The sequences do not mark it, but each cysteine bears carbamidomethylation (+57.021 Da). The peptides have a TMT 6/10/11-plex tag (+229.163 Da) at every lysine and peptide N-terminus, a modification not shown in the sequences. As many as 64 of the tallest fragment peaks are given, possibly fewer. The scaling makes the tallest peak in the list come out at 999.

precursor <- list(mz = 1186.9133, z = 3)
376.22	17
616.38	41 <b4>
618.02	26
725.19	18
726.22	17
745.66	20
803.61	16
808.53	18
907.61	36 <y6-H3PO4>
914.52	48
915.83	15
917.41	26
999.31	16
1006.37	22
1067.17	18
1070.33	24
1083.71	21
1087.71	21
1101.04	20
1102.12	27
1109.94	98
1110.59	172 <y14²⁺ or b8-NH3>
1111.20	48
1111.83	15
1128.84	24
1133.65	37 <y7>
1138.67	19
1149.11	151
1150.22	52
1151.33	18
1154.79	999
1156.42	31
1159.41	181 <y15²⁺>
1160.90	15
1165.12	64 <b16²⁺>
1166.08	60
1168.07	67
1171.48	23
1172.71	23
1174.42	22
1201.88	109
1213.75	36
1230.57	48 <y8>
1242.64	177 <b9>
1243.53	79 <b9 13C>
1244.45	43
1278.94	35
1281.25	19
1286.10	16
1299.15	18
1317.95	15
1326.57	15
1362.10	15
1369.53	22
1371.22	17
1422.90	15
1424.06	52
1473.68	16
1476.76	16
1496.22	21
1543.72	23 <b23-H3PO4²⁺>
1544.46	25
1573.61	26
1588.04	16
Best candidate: SPSDYSNFDPEFLNEKPQLS(ph)FSDK (confidence 80%) or SPSDYSNFDPEFLNEKPQLSFS(ph)DK (confidence 15%)
Species: Mus musculus

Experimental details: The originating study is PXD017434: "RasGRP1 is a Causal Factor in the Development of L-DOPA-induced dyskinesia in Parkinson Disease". In terms of species, the sample is from Mus musculus. Conditions of this sample: material: striatum; treatment: L-DOPA; extract: phosphopeptide enrichment (Fe-NTA). Proteolysis was carried out with trypsin. Fragmentation: CID; instrument: Orbitrap Fusion. Fragment m/z values are accurate only to about 0.5.